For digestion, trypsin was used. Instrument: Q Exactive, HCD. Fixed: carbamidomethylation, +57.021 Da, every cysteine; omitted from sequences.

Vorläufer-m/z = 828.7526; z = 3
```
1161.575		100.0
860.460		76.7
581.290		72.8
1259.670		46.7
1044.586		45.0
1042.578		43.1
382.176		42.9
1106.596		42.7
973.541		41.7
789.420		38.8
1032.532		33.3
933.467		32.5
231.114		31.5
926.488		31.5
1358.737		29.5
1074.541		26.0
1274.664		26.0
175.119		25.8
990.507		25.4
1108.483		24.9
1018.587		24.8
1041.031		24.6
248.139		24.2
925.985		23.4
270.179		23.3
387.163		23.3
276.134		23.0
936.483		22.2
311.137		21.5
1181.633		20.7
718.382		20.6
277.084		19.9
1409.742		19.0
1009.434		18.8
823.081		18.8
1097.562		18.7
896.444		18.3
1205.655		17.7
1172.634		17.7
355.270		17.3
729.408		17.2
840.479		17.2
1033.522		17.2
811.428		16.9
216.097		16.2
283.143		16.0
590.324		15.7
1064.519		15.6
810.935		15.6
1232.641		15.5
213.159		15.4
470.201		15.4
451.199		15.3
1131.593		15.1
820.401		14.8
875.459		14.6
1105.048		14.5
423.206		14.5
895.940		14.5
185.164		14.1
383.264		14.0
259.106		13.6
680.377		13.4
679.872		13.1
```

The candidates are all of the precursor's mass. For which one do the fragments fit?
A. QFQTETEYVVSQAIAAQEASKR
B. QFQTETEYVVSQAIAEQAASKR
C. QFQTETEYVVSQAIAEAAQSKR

A.

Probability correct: 99%
Matched peaks:
175.12	y1
216.10	int SQ
248.14	a2
259.11	b2-NH3
276.13	b2
387.16	b3-NH3
590.32	y5
679.87	y13^2+
680.38	y13^2+ M+1
718.38	y6
729.41	y14^2+
789.42	y7
810.94	y15^2+
823.08	p-NH3^3+
860.46	y8
875.46	y16^2+
925.99	y17^2+
926.49	y17^2+ M+1
973.54	y9
990.51	y18^2+
1009.43	b8-H2O
1041.03	y19^2+
1044.59	y10
1105.05	y20^2+
1108.48	b9-H2O
1172.63	y11
1259.67	y12
1358.74	y13